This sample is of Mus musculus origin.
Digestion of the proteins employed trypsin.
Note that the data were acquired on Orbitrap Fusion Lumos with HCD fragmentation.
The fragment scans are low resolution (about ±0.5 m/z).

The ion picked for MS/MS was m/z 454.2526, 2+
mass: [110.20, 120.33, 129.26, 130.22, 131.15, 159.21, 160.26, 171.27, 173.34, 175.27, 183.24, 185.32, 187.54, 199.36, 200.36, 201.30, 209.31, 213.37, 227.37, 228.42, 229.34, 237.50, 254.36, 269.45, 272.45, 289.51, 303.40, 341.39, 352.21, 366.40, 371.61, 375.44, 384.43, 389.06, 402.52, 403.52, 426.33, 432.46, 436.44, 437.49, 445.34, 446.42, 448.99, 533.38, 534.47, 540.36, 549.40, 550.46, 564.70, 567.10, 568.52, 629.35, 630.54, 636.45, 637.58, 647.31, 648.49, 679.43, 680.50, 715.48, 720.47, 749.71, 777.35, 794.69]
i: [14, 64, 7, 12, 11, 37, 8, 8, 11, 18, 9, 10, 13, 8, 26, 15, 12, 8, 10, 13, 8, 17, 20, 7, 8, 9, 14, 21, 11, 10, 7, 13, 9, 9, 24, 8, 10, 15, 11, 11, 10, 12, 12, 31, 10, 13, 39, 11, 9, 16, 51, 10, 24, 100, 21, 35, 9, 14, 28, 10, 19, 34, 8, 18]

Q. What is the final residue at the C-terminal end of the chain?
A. That is arginine (R).

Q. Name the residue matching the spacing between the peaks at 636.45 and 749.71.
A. The two peaks differ by 113.26; this matches leucine or isoleucine (L/I), residue mass 113.08.

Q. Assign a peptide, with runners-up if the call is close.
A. ASLSFLNR
ID confidence: near certain, 98%

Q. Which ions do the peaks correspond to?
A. 120.33 is immonium F, 159.21 is b2, 175.27 is y1, 254.36 is b3-H2O, 341.39 is b4-H2O, 375.44 is y6++, 402.52 is y3, 403.52 is y3 isotope, 445.34 is parent-H2O++, 549.40 is y4, 550.46 is y4 isotope, 636.45 is y5, 637.58 is y5 isotope, 715.48 is b7-H2O, 749.71 is y6

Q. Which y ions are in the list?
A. y1, y3, y4, y5 and y6.

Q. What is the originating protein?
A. Palmitoyl-protein thioesterase ABHD10, mitochondrial (Abhd10, Q6PE15), residues 44 to 51.

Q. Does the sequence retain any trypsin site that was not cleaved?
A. Zero missed sites.